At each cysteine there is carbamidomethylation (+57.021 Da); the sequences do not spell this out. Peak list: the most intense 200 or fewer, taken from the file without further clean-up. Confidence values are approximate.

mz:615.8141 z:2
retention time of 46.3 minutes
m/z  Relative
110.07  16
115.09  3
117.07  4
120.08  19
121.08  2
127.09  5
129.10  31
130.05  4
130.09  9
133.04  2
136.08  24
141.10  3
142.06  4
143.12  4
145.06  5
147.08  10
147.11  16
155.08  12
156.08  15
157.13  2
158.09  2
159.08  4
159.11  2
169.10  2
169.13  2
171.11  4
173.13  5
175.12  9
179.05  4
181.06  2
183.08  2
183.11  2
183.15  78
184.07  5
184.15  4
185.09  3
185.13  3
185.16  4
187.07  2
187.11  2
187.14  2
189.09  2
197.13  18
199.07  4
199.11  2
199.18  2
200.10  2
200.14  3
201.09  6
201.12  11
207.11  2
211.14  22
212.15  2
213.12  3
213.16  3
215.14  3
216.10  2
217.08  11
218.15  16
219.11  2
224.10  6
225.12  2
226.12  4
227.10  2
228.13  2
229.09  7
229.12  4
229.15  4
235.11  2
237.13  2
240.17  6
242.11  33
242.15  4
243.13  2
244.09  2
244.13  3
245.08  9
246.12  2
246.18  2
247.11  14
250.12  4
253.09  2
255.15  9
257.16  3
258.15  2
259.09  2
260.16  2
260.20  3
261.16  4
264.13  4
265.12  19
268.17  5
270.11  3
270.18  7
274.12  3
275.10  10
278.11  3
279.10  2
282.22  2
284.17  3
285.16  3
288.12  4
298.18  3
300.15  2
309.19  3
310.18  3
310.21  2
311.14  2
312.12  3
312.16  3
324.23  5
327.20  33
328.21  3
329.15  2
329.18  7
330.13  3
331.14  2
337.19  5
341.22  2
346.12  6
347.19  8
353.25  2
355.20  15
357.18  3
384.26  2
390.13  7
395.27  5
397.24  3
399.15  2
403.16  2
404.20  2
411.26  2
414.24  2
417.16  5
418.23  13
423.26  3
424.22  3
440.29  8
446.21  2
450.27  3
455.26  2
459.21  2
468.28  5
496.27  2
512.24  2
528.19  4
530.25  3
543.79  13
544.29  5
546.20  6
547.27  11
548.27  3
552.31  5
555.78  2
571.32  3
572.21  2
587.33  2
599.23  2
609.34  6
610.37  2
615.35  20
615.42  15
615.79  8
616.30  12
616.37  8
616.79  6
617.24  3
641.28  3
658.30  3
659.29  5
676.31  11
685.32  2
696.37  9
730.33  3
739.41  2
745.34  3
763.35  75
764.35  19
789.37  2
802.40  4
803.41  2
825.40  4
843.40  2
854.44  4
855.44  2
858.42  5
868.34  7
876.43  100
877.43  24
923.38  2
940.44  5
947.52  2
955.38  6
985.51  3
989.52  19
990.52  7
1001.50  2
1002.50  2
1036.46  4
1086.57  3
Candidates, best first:
- SGPILSEEAEAK	confident, 99%
Mods: none
Chemical formula: C52H87N13O21
Calculated monoisotopic mass: 1229.6139 Da
Error: -0.2 ppm
Share of listed intensity explained: 43%
Backbone bonds with an ion: 10 of 11
Organism: Bos taurus
Order not shown by the fragments: S1-G2
Peaks accounted for: a2 (117.07), y1-H2O (129.10), y1-NH3 (130.09), b2 (145.06), y1 (147.11), y2-H2O (200.14), y2-NH3 (201.12), y2 (218.15), b3-H2O (224.10), b3 (242.11), int(GPI) (268.17), int(EEA-H2O) (312.12), int(PIL) (324.23), a4 (327.20), a4 iso1 (328.21), y3-H2O (329.18), int(EEA) (330.13), b4-H2O (337.19), int(SEE) (346.12), y3 (347.19), b4 (355.20), int(PILS) (411.26), int(SEEA) (417.16), y4 (418.23), a5 (440.29), b5-H2O (450.27), int(LSEE) (459.21), b5 (468.28), y5-NH3 (530.25), y10++ (543.79), y10++ iso1 (544.29), y5 (547.27), y6-H2O (658.30), y6-NH3 (659.29), y6 (676.31), y7-H2O (745.34), y7 (763.35), y7 iso1 (764.35), y8-H2O (858.42), y8 (876.43), y8 iso1 (877.43), y9 (989.52), y9 iso1 (990.52), y10 (1086.57)

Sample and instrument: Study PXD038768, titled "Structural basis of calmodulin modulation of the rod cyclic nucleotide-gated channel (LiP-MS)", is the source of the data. In terms of species, the sample is from Bos taurus. Proteins were digested with trypsin. MS/MS on Orbitrap Exploris 480, fragmentation by HCD.